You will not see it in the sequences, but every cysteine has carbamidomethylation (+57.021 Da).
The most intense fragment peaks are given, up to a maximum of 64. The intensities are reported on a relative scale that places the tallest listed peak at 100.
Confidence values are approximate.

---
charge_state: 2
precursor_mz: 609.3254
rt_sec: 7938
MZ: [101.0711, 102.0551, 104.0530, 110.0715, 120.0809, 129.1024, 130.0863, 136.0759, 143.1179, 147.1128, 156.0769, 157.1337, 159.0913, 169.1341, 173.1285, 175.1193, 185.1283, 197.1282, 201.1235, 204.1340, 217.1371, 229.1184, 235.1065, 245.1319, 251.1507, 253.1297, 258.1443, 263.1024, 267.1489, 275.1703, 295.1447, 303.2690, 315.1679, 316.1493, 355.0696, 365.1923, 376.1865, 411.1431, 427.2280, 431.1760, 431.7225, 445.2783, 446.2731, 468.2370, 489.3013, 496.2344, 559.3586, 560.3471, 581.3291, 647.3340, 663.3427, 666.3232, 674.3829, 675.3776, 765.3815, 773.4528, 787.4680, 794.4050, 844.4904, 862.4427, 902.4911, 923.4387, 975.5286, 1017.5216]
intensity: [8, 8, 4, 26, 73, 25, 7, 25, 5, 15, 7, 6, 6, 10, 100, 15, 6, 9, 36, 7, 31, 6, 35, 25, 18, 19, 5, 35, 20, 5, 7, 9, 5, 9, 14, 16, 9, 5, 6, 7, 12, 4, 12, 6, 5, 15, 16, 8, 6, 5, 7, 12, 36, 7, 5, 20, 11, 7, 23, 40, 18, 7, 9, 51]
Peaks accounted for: 173.1285 is a2 | 175.1193 is y1 | 201.1235 is b2 | 316.1493 is b3 | 431.1760 is b4 | 446.2731 is y4 | 559.3586 is y5 | 674.3829 is y6 | 787.4680 is y7 | 902.4911 is y8 | 1017.5216 is y9
Rank 1: SLDDIDLSALR (99%)
PTMs: none
Molecular formula: C51H88N14O20
Calculated monoisotopic mass: 1216.6299 Da
Mass error: +5.2 ppm
Matched intensity: 30%
Cleavages seen: 7 of 10
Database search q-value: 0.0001
Organism: Homo sapiens
Observed mass: 1216.636 Da

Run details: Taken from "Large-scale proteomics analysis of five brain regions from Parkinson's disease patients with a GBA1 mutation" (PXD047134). Source organism: Homo sapiens. The sample: material: brain tissue; clinical group: idiopathic Parkinson's disease. Digest: trypsin. Instrument: Q Exactive HF, HCD.